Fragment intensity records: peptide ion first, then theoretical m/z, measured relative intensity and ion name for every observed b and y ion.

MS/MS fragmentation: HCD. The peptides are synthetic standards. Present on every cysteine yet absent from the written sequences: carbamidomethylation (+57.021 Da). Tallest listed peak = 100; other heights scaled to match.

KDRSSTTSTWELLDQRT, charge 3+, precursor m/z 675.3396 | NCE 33
120.066=8(y1) 244.129=4(b2) 276.167=7(y2) 316.672=3(y5++) 338.175=1(b6++) 373.214=1(y6++)
388.698=4(b7++) 404.225=100(y3) 432.215=5(b8++) 482.738=13(b9++) 519.252=50(y4) 530.775=3(y8++)
575.778=14(b10++) 632.336=59(y5) 640.299=28(b11++) 696.841=10(b12++) 745.420=58(y6) 753.383=2(b13++)
776.390=5(b7) 810.897=1(b14++) 863.422=6(b8) 874.463=40(y7) 948.458=4(y16++) 964.469=13(b9)
1060.542=13(y8) 1150.549=6(b10) 1161.590=2(y9) 1248.622=2(y10) 1279.591=4(b11)

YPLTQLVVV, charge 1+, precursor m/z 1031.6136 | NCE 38
217.155=6(y2) 261.123=100(b2) 374.207=41(b3) 475.255=44(b4) 603.314=38(b5) 716.398=18(b6)
815.466=5(b7)

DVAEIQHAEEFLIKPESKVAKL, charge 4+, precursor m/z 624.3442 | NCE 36
132.102=10(y1) 215.103=100(b2) 260.197=30(y2) 286.140=20(b3) 331.234=15(y3) 415.182=10(b4)
436.266=25(y8++) 500.314=25(y9++) 613.684=15(y16+++) 645.429=5(y6) 694.065=20(y18+++) 737.079=15(y19+++)
760.758=70(y20+++) 815.974=5(y14++) 851.493=15(y15++) 871.525=75(y8) 920.022=25(y16++) 984.052=5(y17++)
999.620=15(y9)

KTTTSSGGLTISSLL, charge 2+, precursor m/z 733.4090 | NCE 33
132.102=17(y1) 230.150=4(b2) 245.186=65(y2) 331.198=3(b3) 332.218=5(y3) 417.222=6(b9++)
419.250=5(y4) 432.245=4(b4) 467.746=48(b10++) 519.277=6(b5) 524.288=10(b11++) 567.804=11(b12++)
606.309=7(b6) 611.320=4(b13++) 663.331=4(b7) 720.352=19(b8) 833.436=61(b9) 934.484=100(b10)
1047.568=23(b11) 1134.600=9(b12) 1135.620=3(y12) 1221.632=20(b13) 1334.716=2(b14)